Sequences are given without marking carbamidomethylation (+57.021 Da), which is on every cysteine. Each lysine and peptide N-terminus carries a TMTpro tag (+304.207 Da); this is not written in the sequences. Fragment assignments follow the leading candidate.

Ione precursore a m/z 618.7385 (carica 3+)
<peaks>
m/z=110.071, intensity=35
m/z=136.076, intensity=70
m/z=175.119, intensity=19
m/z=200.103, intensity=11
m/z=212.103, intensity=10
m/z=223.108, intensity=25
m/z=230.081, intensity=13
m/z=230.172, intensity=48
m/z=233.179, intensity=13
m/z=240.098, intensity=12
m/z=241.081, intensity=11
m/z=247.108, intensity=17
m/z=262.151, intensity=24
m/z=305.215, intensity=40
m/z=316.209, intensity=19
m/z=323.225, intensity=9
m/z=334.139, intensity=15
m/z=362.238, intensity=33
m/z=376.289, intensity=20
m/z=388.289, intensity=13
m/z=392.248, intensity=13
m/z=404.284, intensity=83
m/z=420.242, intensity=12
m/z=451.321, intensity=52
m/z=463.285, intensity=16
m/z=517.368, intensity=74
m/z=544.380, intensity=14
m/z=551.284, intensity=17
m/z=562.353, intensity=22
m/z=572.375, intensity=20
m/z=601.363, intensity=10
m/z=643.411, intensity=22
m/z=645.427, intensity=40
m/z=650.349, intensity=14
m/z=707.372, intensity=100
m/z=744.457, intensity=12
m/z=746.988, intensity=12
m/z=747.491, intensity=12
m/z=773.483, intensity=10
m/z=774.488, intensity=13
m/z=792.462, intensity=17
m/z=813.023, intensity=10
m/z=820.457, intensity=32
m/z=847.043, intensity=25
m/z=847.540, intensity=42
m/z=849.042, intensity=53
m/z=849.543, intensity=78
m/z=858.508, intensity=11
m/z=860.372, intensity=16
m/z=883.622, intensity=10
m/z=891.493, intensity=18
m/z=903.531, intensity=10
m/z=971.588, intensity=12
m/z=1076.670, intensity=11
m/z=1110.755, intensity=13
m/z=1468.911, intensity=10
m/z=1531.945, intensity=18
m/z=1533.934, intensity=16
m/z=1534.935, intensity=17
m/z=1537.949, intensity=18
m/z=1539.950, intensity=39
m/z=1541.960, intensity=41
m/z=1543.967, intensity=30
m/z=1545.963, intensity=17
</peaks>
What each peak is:
451.321: y1
883.622: y2
1110.755: y5
746.988: y9++
362.238: b1
572.375: b3
643.411: b4
744.457: b5
858.508: b7
971.588: b8
544.380: a3
305.215: cleaved tag
747.491: y9++ 13C
Peptide call: GPLATGGIKK, 0.90
Molecular formula: C66[13C]21H151N15[15N]6O21 | Monoisotopic mass: 1853.1920 Da | Precursor error: +0.9 ppm | Intensity explained: 17% | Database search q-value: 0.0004 | Observed mass: 1853.194 Da | Stretches of unproven order: P2-L3

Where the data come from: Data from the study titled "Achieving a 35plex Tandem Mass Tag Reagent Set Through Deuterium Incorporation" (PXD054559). The biological source of the sample is Homo sapiens. Experimental condition: material: cells. Protease: trypsin. Fragmentation method: HCD.